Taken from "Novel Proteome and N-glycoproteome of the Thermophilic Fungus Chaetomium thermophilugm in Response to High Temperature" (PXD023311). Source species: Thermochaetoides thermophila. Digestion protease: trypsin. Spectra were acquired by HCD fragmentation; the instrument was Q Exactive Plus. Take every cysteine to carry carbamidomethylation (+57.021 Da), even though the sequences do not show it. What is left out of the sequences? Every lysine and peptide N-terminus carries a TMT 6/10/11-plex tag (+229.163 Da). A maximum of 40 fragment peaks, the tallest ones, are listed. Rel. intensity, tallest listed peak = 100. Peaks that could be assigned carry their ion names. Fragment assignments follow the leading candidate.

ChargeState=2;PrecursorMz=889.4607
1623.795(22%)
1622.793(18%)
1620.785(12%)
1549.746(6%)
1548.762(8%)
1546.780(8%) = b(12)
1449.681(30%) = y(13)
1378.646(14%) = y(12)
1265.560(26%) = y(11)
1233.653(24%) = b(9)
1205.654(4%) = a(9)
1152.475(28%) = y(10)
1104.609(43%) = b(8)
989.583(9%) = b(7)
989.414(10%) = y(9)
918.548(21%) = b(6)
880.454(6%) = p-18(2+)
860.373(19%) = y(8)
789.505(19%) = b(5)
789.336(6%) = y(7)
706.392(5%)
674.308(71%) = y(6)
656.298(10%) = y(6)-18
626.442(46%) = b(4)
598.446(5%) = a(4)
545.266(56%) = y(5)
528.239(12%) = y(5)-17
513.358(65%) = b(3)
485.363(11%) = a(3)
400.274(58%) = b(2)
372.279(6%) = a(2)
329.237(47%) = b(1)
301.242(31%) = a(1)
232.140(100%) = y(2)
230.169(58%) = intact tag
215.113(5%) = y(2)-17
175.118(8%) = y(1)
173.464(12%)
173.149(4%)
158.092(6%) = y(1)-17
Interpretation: VAIIYEADEPTDGR
ID confidence: 99%
Chemical formula: C75[13C]4H125N18[15N]O27 | Precursor mass error: -1.6 ppm | Intensity explained: 91% | Source protein: Acetyl-coenzyme A synthetase (CTHT_0004420, G0RZW2) | Residues: 476-489 | Neutral mass: 1776.907 Da